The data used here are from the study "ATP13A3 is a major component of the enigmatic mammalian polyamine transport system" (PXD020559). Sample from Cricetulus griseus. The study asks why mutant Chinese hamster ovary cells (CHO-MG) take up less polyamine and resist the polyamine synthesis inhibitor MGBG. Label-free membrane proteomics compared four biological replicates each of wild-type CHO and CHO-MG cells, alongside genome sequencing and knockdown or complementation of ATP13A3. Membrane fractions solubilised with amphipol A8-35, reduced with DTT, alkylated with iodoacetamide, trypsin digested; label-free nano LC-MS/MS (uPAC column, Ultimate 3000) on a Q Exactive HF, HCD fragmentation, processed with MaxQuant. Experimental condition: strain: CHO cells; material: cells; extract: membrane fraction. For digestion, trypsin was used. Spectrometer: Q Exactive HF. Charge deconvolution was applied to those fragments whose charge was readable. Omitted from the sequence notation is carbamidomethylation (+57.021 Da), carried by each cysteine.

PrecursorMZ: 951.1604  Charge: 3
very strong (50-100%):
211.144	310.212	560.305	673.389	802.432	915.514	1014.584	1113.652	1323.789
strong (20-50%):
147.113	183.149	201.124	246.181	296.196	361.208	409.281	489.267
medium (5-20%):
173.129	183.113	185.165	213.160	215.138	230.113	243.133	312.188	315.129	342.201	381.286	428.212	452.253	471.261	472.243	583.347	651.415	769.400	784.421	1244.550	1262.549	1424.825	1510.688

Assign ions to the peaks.
y_1 (147.11) | y_2 (246.18) | y_3 (361.21) | y_4 (489.27) | y_5 (560.31) | y_6 (673.39) | y_7 (802.43) | y_8 (915.51) | y_9 (1014.58) | y_10 (1113.65) | y_12 (1323.79) | y_13 (1424.83) | b_2 (201.12) | y_4-18 (471.26) | y_4-17 (472.24) | y_7-18 (784.42) | b_2-18 (183.11) | b_3-18 (296.20) | b_6-18 (583.35) | b_12-18 (1262.55) | a_2 (173.13) | internal-PL-28 (183.15) | internal-LV-28 (185.17) | internal-PL (211.14) | internal-LV (213.16) | internal-TL (215.14) | internal-IE (243.13) | internal-PLV (310.21) | internal-AQD (315.13) | internal-VIE (342.20) | internal-PLVV (409.28) | internal-LAQD (428.21)

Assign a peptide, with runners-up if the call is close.
VTLSSLDTCESSFTPLVVIELAQDVK, 99%